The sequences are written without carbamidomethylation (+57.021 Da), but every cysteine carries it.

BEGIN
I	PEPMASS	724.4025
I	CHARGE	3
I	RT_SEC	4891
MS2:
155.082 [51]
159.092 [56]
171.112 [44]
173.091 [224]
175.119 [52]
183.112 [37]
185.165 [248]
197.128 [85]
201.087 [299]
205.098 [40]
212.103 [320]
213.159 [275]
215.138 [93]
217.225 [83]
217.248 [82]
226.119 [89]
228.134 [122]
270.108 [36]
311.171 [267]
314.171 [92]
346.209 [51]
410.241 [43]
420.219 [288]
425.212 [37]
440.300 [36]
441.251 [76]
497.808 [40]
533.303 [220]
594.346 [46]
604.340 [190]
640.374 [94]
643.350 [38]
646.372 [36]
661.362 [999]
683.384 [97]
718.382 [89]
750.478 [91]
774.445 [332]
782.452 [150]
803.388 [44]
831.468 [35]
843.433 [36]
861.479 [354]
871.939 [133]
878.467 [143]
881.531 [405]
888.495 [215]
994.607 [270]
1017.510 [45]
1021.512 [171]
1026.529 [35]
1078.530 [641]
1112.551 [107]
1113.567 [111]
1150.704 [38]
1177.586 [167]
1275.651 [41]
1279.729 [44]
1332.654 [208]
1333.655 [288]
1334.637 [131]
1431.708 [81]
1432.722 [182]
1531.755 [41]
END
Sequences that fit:
  VLVNKPVMIVGCSLGALGTSR [firm, 99%]
PTMs: only the fixed ones
Calculated mass: 2170.1966 Da
Precursor error: -5.0 ppm
Explained intensity: 53%
Source protein: NAD(P)H-dependent oxidoreductase (IGS65_008590, A0AAX1K2G5)
Protein positions: 97-117
Taxon: Streptococcus mutans
Measured neutral mass: 2170.186 Da
Residues whose order the peaks leave open: V1-L2, V3-V7, G18-S20
Interpreted peaks:
| m/z | ion |
|---|---|
| 175.12 | y(1) |
| 420.22 | y(4) |
| 533.30 | y(5) |
| 604.34 | y(6) |
| 661.36 | y(7) |
| 774.45 | y(8) |
| 861.48 | y(9) |
| 1021.51 | y(10) |
| 1078.53 | y(11) |
| 1177.59 | y(12) |
| 213.16 | b(2) |
| 750.48 | b(7) |
| 881.53 | b(8) |
| 994.61 | b(9) |
| 497.81 | b(9)^2+ |
| 1150.70 | b(11) |
| 643.35 | y(7)-H2O |
| 185.17 | a(2) |
| 171.11 | LG internal |
| 197.13 | PV internal |
| 441.25 | PVMI internal |
Further peaks fit a co-eluting peptide: AEINPNVVGYSFTMEEIKK (3+), giving b(2) 201.09, b(3) 314.17, y(5) 646.37, y(7) 878.47, y(11) 1332.65, y(12) 1431.71

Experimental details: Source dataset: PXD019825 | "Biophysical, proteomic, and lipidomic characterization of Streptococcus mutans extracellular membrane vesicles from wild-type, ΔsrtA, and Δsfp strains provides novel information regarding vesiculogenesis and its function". This sample is of Streptococcus mutans serotype C origin. Sample conditions: material: cytoplasmic membrane; medium: Terleckyj defined medium; genotype: srtA deletion. Enzyme: trypsin. Data acquired on Q Exactive HF.